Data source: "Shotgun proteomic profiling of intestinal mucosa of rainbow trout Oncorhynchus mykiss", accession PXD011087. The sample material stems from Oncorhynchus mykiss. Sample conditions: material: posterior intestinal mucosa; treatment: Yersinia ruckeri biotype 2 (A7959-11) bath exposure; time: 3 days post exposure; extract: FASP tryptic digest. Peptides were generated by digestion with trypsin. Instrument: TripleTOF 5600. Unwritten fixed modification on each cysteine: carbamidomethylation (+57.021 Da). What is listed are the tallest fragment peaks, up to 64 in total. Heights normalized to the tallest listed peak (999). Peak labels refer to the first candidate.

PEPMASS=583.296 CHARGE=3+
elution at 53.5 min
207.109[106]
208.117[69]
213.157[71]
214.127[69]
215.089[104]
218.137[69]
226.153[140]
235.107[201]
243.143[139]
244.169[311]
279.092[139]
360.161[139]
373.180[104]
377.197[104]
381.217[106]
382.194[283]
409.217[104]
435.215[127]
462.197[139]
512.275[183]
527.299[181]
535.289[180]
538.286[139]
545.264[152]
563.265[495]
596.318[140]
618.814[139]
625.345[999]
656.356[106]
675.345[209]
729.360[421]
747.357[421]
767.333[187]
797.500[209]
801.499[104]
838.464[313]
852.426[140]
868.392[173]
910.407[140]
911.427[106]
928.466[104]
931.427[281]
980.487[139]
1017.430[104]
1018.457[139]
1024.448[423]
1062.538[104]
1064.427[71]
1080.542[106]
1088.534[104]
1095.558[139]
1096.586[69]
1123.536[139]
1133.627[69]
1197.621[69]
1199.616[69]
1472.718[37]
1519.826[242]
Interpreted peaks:
y2 +PK 244.169
y5 +PFH 625.345
y7 +NV 838.464
y9 +SY 1088.534
b2 +RG 214.127
b3 +Y 377.197
b4 +W 563.265
b6 +PS 747.357
b7 +Y 910.407
b8 +N 1024.448
b9 +V 1123.536
y2-H2O 226.153
b3-NH3 360.161
b4-H2O 545.264
b6-H2O 729.360
int PSYN 462.197
First choice: RGYWPSYNVPFHPK - near certain
Modifications: none
Elemental formula: C85H114N22O19
Share of listed intensity explained: 45%
Backbone bonds with an ion: 9 of 13
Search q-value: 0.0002
Precursor neutral mass: 1746.866 Da